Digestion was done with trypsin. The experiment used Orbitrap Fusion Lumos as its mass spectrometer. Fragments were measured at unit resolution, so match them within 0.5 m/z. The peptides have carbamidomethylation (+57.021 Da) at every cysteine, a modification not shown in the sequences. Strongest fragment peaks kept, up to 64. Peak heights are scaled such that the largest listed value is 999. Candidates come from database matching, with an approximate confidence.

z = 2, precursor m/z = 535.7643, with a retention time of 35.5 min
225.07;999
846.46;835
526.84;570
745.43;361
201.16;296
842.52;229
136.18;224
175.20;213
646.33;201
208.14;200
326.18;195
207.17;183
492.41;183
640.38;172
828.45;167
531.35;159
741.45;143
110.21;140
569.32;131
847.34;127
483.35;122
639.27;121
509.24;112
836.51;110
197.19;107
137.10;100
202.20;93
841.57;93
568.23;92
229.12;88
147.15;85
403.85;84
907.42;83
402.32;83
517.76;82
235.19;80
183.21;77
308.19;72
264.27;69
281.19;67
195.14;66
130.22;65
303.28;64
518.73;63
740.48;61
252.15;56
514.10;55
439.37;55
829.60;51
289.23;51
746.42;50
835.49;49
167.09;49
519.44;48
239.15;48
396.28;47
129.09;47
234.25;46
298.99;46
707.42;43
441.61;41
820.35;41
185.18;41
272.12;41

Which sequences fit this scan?
SHTVDELNR
Confidence: confident, 99%

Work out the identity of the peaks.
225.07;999 b2
846.46;835 y7
526.84;570 prec-18^2
745.43;361 y6
201.16;296 n/a
842.52;229 n/a
136.18;224 n/a
175.20;213 y1
646.33;201 y5
208.14;200 n/a
326.18;195 b3
207.17;183 b2-18
492.41;183 y8^2
640.38;172 n/a
828.45;167 y7-18
531.35;159 y4
741.45;143 n/a
110.21;140 imm(H)
569.32;131 n/a
847.34;127 y7 13C
483.35;122 n/a
639.27;121 n/a
509.24;112 n/a
836.51;110 n/a
197.19;107 a2
137.10;100 n/a
202.20;93 n/a
841.57;93 n/a
568.23;92 n/a
229.12;88 n/a
147.15;85 n/a
403.85;84 n/a
907.42;83 n/a
402.32;83 y3
517.76;82 n/a
235.19;80 n/a
183.21;77 n/a
308.19;72 b3-18
264.27;69 n/a
281.19;67 n/a
195.14;66 n/a
130.22;65 n/a
303.28;64 n/a
518.73;63 n/a
740.48;61 n/a
252.15;56 n/a
514.10;55 n/a
439.37;55 n/a
829.60;51 y7-18 13C
289.23;51 y2
746.42;50 y6 13C
835.49;49 n/a
167.09;49 n/a
519.44;48 n/a
239.15;48 n/a
396.28;47 n/a
129.09;47 n/a
234.25;46 n/a
298.99;46 n/a
707.42;43 n/a
441.61;41 n/a
820.35;41 n/a
185.18;41 n/a
272.12;41 y2-17

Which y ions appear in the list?
y1, y2, y3, y4, y5, y6, y7 and y8.